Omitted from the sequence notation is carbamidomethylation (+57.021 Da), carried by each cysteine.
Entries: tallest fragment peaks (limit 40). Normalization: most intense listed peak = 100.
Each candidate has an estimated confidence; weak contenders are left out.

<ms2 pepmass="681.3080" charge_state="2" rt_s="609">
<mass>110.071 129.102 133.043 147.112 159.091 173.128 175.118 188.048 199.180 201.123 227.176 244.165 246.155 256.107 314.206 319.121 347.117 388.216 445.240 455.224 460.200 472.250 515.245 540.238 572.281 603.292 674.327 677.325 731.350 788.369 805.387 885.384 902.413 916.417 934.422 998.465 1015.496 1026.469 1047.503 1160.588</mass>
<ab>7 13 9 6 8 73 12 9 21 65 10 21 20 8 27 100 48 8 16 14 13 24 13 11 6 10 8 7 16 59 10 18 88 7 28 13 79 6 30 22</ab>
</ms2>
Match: CWLNGGAMPEAR
Conf.: 99%
Modified residues: only the fixed ones
Backbone bonds with an ion: 9 of 11
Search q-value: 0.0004
Peak identities: 133.043 a1; 159.091 immonium W; 175.118 y1; 246.155 y2; 319.121 a2; 347.117 b2; 455.224 y4-NH3; 460.200 b3; 472.250 y4; 603.292 y5; 674.327 y6; 731.350 y7; 788.369 y8; 885.384 y9-NH3; 902.413 y9; 998.465 y10-NH3; 1015.496 y10

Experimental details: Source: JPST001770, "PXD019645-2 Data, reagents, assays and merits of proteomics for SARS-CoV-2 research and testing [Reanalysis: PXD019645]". Digestion enzyme: trypsin. Spectra from Orbitrap Fusion Lumos.